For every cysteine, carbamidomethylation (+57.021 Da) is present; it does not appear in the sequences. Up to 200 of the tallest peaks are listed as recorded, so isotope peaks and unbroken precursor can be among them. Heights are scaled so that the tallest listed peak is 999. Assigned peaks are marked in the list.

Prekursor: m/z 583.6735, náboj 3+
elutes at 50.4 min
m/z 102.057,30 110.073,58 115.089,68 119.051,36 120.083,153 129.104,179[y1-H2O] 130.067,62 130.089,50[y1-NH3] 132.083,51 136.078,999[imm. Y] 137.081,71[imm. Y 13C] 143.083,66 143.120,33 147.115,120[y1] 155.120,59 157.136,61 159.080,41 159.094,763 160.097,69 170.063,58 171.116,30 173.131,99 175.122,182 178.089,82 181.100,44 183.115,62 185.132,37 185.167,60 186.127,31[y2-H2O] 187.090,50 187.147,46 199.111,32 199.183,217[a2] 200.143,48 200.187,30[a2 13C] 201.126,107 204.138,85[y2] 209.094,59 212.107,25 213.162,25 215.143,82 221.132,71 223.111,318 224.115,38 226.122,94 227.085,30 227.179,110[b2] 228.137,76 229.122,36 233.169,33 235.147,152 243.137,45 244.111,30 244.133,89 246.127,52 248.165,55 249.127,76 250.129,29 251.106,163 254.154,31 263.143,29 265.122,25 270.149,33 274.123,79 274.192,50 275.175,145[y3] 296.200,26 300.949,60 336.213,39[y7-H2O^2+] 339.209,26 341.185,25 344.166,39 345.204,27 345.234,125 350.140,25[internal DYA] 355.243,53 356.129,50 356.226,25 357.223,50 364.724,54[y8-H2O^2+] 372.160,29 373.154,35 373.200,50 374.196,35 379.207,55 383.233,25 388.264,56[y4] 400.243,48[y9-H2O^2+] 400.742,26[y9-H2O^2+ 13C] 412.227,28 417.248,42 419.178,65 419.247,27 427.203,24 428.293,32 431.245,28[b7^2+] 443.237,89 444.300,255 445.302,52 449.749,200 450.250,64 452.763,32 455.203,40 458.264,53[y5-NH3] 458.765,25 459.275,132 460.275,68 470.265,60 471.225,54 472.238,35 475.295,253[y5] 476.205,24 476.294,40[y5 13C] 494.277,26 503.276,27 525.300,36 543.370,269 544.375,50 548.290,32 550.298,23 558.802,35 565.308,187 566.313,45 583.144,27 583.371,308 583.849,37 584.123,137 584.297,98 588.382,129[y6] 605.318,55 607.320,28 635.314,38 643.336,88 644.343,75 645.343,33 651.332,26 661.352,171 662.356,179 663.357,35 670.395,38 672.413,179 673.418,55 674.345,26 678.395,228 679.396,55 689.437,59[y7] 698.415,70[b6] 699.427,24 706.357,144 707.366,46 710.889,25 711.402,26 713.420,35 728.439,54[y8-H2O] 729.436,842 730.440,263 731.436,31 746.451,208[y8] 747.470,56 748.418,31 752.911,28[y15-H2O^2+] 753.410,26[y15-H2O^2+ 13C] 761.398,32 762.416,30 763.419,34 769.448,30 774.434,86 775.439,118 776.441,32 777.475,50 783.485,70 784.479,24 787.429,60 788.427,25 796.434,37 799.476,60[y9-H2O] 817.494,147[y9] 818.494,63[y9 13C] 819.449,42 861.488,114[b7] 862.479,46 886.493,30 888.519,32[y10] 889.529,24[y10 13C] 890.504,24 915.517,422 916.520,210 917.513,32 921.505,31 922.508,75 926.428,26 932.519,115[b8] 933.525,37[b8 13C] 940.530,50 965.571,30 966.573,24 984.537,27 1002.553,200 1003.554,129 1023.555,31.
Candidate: LLDKIDYAAGTISIAGK (99%)
PTMs: none
Formula: C79H133N19O25
Theoretical neutral mass: 1747.9720 Da
Backbone bonds with an ion: 12 of 16
Another precursor seems to contribute: YSWGEVVAVR, 2+, precursor 583.31. Ions: y1 175.122, b2 251.106, y2 274.192, y4 444.300, y5 543.370, y6 672.413, y7 729.436, y8 915.517, y9 1002.553

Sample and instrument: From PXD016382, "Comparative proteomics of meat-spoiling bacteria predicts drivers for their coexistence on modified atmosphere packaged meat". The sample: material: bacterial cells; medium: meat simulation medium; time: exponential growth phase. Digest: trypsin. Fragmentation by HCD; spectra measured on Q Exactive HF-X.